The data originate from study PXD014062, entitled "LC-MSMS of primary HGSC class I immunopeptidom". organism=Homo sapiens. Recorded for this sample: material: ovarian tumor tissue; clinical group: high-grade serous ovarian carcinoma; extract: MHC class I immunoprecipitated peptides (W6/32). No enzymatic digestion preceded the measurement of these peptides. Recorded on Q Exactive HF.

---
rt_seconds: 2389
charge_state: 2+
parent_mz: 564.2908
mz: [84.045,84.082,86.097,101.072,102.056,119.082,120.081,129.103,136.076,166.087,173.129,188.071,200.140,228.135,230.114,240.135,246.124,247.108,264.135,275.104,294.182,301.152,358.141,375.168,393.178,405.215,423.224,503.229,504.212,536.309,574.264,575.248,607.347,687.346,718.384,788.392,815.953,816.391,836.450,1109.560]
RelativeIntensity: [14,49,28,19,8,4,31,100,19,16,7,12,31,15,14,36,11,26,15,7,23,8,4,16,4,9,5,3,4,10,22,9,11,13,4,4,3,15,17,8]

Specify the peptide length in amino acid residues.
A total of 9 residues.

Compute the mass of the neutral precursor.
The value is 1126.567 Da, the product of (m/z − 1.00728) and 2.

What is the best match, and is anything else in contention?
QYTQALEKF
Confidence: 0.99

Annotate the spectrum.
  84.082 immonium K-NH3
  120.081 immonium F
  86.097 immonium L/I
  294.182 y2
  574.264 b5-H2O
  136.076 immonium Y
  101.072 a1
  836.450 y7
  166.087 y1
  375.168 b3-H2O
  816.391 b7-H2O
  264.135 a2
  230.114 internal TQ
  84.045 immonium E-H2O
  687.346 b6-H2O
  607.347 y5
  536.309 y4
  575.248 b5-NH3
  405.215 y3-H2O
  301.152 internal TQA
  102.056 immonium E
  275.104 b2-NH3
  423.224 y3
  393.178 b3
  718.384 y6-NH3
  504.212 b4-NH3
  503.229 b4-H2O

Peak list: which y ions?
y1, y2, y3, y4, y5 and y7.

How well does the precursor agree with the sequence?
Error +1.0 ppm vs. calculated m/z 564.2902.